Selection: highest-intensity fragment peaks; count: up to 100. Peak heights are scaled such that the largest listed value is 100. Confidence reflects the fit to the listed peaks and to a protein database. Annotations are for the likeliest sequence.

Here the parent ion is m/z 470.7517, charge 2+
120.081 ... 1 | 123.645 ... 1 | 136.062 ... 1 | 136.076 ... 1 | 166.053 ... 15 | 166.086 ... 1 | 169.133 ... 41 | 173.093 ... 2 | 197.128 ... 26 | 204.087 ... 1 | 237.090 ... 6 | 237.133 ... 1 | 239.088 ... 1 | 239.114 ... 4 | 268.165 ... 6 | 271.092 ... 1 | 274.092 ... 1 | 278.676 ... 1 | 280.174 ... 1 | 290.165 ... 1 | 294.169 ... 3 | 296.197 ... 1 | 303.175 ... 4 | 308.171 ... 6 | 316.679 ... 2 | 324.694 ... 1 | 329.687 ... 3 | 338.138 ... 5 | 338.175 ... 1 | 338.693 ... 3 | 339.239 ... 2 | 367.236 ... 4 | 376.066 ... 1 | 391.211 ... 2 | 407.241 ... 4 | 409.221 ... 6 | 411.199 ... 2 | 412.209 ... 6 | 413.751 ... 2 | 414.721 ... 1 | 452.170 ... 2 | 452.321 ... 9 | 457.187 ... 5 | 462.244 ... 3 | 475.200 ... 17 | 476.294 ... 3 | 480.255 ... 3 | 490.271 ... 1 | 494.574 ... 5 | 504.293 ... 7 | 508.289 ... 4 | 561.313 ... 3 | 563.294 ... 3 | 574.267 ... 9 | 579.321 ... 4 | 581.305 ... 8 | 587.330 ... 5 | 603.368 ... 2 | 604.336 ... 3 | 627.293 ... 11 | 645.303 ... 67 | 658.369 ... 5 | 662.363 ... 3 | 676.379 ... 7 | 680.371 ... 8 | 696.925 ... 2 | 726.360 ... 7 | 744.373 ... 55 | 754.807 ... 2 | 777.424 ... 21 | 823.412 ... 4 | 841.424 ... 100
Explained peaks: {"166.053": "y1", "169.133": "a2", "173.093": "y2-CH4SO", "197.128": "b2", "237.090": "y2", "237.133": "int(VH)", "239.114": "int(HT)", "268.165": "int(PVA)", "296.197": "b3", "308.171": "int(AVH)", "338.138": "y3", "339.239": "a4", "367.236": "b4", "407.241": "int(VAVH)", "409.221": "int(AVHT)", "411.199": "y4-CH4SO", "412.209": "y8-H2O++", "457.187": "y4-H2O", "475.200": "y4", "504.293": "int(PVAVH)", "574.267": "y5", "581.305": "y6-CH4SO", "603.368": "b6", "627.293": "y6-H2O", "645.303": "y6", "680.371": "y7-CH4SO", "726.360": "y7-H2O", "744.373": "y7", "777.424": "y8-CH4SO", "823.412": "y8-H2O", "841.424": "y8"}
Putative peptide: VPVAVHTAM(ox)
Assignment confidence: 99%
Could also be: n/a
Modified residues: oxidation on M9
Monoisotopic mass: 939.4848 Da
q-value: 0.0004
Species: Homo sapiens
Measured neutral mass: 939.489 Da
Order not fixed by the main ion series: none

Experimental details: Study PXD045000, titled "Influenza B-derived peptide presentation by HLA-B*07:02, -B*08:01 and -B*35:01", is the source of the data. Sample source (organism): Homo sapiens. Protease digestion: not performed. What were the spectra measured on? Q Exactive.